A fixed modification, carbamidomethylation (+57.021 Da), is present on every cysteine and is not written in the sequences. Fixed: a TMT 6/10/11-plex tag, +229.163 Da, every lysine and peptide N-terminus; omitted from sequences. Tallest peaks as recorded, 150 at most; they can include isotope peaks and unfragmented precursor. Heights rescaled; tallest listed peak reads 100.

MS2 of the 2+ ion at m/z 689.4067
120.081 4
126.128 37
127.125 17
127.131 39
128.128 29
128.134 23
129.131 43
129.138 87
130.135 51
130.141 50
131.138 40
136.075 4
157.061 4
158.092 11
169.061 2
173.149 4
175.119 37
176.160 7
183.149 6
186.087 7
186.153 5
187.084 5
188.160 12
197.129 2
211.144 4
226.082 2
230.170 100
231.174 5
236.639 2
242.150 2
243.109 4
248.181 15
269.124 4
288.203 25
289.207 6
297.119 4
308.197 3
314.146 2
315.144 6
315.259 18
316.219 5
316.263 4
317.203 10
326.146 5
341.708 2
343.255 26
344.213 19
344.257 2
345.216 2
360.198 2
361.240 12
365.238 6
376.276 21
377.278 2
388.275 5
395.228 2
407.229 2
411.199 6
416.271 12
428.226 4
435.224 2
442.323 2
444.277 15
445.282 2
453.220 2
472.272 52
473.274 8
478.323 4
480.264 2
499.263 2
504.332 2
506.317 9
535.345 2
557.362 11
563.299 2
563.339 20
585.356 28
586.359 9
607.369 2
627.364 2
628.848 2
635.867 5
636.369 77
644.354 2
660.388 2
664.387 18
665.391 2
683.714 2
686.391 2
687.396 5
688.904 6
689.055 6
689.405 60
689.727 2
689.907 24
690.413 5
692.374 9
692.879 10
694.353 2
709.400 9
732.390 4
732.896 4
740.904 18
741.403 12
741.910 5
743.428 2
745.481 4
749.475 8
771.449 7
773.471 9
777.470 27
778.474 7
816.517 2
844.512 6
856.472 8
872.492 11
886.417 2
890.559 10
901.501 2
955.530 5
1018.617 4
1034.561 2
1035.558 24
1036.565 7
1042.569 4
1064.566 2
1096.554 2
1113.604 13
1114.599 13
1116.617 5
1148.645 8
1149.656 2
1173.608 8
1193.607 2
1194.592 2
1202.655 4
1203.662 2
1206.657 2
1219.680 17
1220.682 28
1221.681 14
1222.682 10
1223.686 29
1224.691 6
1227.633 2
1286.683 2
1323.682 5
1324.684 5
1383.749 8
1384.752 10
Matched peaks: 126.128 [reporter ion]; 127.125 [reporter ion]; 127.131 [reporter ion]; 128.128 [reporter ion]; 128.134 [reporter ion]; 129.131 [reporter ion]; 129.138 [reporter ion]; 130.135 [reporter ion]; 130.141 [reporter ion]; 131.138 [reporter ion]; 136.075 [immonium Y]; 158.092 [y1-NH3]; 175.119 [y1]; 230.170 [cleaved tag]; 231.174 [cleaved tag isotope]; 314.146 [internal-QGQ]; 315.259 [a1]; 316.263 [a1 isotope]; 343.255 [b1]; 344.257 [b1 isotope]; 360.198 [y3]; 435.224 [internal-YTGL]; 478.323 [a2]; 506.317 [b2]; 607.369 [b3]; 664.387 [b4]; 665.391 [b4 isotope]; 689.405 [precursor 2+]; 689.907 [precursor 2+ isotope]; 690.413 [precursor 2+ 2nd isotope]; 749.475 [a5]; 771.449 [y7]; 777.470 [b5]; 778.474 [b5 isotope]; 872.492 [y8]; 890.559 [b6]; 1018.617 [b7]; 1035.558 [y9]; 1036.565 [y9 isotope]
ID: LYTGLIQGQR
Assignment confidence: 99%
Protein match: Methylmalonic aciduria type A protein, mitochondrial (MMAA, Q8IVH4)
Protein positions: 89-98
Organism: Homo sapiens
Neutral mass: 1376.799 Da

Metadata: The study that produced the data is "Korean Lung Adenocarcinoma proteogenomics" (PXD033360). The sample originates from Homo sapiens. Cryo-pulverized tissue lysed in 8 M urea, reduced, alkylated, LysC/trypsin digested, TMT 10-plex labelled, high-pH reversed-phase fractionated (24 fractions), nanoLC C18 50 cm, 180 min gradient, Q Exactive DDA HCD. Sample conditions: material: lung tissue; clinical group: never-smoker lung adenocarcinoma without EGFR or ALK alteration; extract: tryptic peptides, high-pH reversed-phase fraction, global proteome; fraction: 20. Protein digestion was performed with trypsin. Fragmentation was carried out by HCD, with Q Exactive as the instrument.